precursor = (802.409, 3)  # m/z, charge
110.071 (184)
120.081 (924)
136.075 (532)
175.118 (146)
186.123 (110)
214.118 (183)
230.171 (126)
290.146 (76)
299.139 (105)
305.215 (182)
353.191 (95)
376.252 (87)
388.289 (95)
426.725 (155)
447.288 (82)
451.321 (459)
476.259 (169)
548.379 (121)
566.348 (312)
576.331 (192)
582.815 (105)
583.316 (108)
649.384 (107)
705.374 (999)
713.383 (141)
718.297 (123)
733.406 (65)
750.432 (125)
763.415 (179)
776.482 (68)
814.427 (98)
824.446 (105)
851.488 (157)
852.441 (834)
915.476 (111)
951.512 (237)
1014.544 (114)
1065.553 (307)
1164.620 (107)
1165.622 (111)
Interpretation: [+304.2071]-AAEEFVNVYYTTM[+15.9949]DK[+304.2071] [99%]
Molecular formula: C96[13C]14H167N19[15N]4O34S | Theoretical neutral mass: 2404.2118 Da | Matched intensity: 76% | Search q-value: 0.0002 | Protein: NTF2-related export protein 1 (NXT1, Q9UKK6) | Position in protein: 16-30 | Species: Homo sapiens | Order not fixed by the main ion series: none
Matched peaks:
110.071 (184) [unknown]
120.081 (924) [imm(F)]
136.075 (532) [imm(Y)]
175.118 (146) [unknown]
186.123 (110) [int. VN-CO]
214.118 (183) [int. VN]
230.171 (126) [unknown]
290.146 (76) [unknown]
299.139 (105) [unknown]
305.215 (182) [intact tag]
353.191 (95) [unknown]
376.252 (87) [b1]
388.289 (95) [unknown]
426.725 (155) [unknown]
447.288 (82) [b2]
451.321 (459) [y1]
476.259 (169) [unknown]
548.379 (121) [unknown]
566.348 (312) [y2]
576.331 (192) [b3]
582.815 (105) [unknown]
583.316 (108) [unknown]
649.384 (107) [y3-CH4SO]
705.374 (999) [b4]
713.383 (141) [y3]
718.297 (123) [unknown]
733.406 (65) [unknown]
750.432 (125) [y4-CH4SO]
763.415 (179) [unknown]
776.482 (68) [unknown]
814.427 (98) [y4]
824.446 (105) [a5]
851.488 (157) [unknown]
852.441 (834) [b5]
915.476 (111) [y5]
951.512 (237) [b6]
1014.544 (114) [y6-CH4SO]
1065.553 (307) [b7]
1164.620 (107) [b8]
1165.622 (111) [b8 M+1]

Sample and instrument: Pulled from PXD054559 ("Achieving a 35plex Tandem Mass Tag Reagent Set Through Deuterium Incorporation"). The sample derives from Homo sapiens. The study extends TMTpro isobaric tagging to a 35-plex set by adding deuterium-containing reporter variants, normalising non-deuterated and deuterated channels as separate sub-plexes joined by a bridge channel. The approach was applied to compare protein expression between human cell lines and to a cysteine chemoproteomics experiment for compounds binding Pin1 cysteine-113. Sample details: material: cells. The proteins underwent trypsin digestion. Note that fragmentation was by HCD.